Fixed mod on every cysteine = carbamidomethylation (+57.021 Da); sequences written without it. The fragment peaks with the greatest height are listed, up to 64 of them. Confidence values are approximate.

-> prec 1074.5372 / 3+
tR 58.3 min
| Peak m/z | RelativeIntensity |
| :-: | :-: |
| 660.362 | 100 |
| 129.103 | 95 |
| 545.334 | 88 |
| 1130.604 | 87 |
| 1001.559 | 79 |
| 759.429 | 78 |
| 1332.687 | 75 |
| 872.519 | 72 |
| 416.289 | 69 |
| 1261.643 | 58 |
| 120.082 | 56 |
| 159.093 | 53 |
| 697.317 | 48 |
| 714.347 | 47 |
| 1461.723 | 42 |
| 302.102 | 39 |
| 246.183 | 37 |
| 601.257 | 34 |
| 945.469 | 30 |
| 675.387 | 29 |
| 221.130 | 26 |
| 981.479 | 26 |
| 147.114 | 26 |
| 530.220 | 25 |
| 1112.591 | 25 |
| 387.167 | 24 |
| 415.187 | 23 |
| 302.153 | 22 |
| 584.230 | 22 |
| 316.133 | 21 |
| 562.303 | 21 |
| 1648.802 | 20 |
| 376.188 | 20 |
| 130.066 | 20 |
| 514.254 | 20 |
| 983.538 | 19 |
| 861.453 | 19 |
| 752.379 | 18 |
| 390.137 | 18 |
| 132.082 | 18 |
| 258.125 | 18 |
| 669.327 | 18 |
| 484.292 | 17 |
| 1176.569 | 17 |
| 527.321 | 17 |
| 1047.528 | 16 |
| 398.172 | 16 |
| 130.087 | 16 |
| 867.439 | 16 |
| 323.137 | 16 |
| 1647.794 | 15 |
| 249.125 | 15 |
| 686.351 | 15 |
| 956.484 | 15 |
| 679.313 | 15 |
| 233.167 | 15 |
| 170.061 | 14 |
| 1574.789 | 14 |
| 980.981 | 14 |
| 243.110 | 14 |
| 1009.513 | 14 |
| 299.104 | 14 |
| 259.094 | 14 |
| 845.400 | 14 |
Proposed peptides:
1. DDKGNAIGGKATFLDAWEAMEELVDEGLVK (0.99)
Error: +9.3 ppm | Explained intensity: 85% | Bond coverage: 19 of 29 | From protein: Aldo-keto reductase family 1 member B10 (AKR1B10, O60218) | Taxon: Homo sapiens | Observed mass: 3220.590 Da
Interpreted peaks: [(660.36, "y6"), (129.10, "y1-H2O"), (545.33, "y5"), (1130.60, "y10"), (1001.56, "y9"), (759.43, "y7"), (1332.69, "y12"), (872.52, "y8"), (416.29, "y4"), (1261.64, "y11"), (120.08, "F immonium"), (159.09, "W immonium"), (697.32, "b7-NH3"), (714.35, "b7"), (1461.72, "y13"), (302.10, "int. DEG"), (246.18, "y2"), (601.26, "b6"), (945.47, "b18^2"), (221.13, "int. TF-CO"), (981.48, "b19^2 iso1"), (147.11, "y1"), (530.22, "b5"), (1112.59, "y10-H2O"), (387.17, "int. AWE"), (415.19, "int. DEGL"), (584.23, "b6-NH3"), (316.13, "int. WE"), (1648.80, "y14 iso1"), (376.19, "int. FLD"), (983.54, "y9-H2O"), (752.38, "b15^2"), (390.14, "int. MEE"), (258.13, "int. AW"), (527.32, "y5-H2O"), (1047.53, "y18^2"), (398.17, "b4-H2O"), (130.09, "y1-NH3"), (1647.79, "y14"), (249.13, "int. TF"), (686.35, "b14-NH3^2"), (956.48, "b10"), (1574.79, "b16"), (980.98, "b19^2"), (243.11, "int. GNA"), (1009.51, "b11-H2O"), (259.09, "int. EE")]

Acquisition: Source organism: Homo sapiens. Enzyme: trypsin. Fragmentation used: HCD.